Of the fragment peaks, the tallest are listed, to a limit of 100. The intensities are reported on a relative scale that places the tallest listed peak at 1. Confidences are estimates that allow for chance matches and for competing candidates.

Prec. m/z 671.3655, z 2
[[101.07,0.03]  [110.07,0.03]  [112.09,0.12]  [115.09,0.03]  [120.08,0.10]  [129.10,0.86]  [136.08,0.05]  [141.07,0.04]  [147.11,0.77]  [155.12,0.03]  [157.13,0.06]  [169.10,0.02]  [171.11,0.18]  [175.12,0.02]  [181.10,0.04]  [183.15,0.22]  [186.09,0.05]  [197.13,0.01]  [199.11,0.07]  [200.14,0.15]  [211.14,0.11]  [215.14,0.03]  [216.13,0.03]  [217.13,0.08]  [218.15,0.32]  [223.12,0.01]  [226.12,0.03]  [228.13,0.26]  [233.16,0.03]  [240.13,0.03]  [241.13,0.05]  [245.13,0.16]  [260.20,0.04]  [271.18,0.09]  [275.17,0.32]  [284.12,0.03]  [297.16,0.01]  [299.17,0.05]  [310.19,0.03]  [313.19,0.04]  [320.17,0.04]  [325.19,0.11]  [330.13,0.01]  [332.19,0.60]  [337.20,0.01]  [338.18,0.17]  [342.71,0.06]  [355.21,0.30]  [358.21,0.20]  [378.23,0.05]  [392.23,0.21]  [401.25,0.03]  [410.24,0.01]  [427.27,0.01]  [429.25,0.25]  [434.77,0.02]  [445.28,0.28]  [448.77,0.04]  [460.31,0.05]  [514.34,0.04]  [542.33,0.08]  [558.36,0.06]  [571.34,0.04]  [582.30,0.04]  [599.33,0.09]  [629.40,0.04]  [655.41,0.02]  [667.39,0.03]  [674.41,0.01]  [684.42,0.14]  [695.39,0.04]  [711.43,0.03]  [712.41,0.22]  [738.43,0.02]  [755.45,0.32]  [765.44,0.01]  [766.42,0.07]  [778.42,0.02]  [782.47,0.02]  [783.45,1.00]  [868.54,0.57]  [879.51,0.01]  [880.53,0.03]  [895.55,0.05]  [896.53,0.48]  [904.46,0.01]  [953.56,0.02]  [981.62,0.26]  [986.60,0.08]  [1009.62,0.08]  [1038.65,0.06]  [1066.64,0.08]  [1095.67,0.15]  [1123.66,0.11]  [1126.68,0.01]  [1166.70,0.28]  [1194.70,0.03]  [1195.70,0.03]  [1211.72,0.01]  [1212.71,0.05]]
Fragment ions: 129.10 [y1-H2O], 147.11 [y1], 183.15 [a2], 211.14 [b2], 325.19 [b3], 460.31 [y4], 260.20 [y2], 674.41 [y6], 904.46 [y8]
Call: PLNIDDVDSIIK
Match probability: 0.55
Precursor neutral mass: 1340.716 Da

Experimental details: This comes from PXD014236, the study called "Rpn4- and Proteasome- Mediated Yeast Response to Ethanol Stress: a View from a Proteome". This sample is of Saccharomyces cerevisiae origin. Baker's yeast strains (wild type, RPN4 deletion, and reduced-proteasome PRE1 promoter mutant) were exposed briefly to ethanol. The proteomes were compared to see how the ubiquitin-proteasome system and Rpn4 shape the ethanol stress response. Cells lysed by sonication in ProteaseMAX, reduced, alkylated, trypsin digested, desalted on Oasis HLB. Nano LC C18 (120 min gradient) on Q Exactive HF, DDA top 15. Conditions of this sample: medium: YPD. Digestion: trypsin. What were the spectra measured on? Q Exactive HF.